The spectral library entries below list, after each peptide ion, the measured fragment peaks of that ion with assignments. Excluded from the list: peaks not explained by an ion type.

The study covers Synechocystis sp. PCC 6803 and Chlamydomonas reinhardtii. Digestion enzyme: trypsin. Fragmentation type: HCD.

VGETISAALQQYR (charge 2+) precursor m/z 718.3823
1. 157.097 <79> b2
2. 175.119 <84> y1
3. 187.071 <64> GE internal
4. 270.108 <108> GET-H2O internal
5. 286.139 <96> b3
6. 288.119 <95> GET internal
7. 369.176 <156> b4-H2O
8. 387.187 <83> b4
9. 594.297 <109> y4
10. 707.382 <182> y5
11. 778.420 <302> y6
12. 849.455 <324> y7
13. 936.485 <999> y8
14. 1049.569 <292> y9
15. 1150.618 <113> y10
Posterior probability: 99%

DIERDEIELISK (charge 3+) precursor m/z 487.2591
1. 129.102 <186> y1-H2O
2. 130.086 <115> y1-NH3
3. 201.123 <999> a2
4. 215.137 <105> IE-CO internal
5. 216.134 <120> y2-H2O
6. 229.117 <142> b2
7. 234.145 <448> y2
8. 243.134 <155> IE internal
9. 347.228 <239> y3
10. 460.311 <173> y4
11. 530.219 <155> ERDE internal
12. 589.356 <129> y5
13. 616.327 <150> y10 2+
14. 616.830 <202> y10 2+ M+1
15. 758.329 <312> b6
Posterior probability: 99%

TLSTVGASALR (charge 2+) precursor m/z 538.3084
1. 187.144 <810> a2
2. 215.139 <262> b2
3. 446.270 <103> y4
4. 574.329 <487> y6
5. 673.396 <182> y7
6. 774.443 <187> y8
7. 861.476 <999> y9
Posterior probability: 99%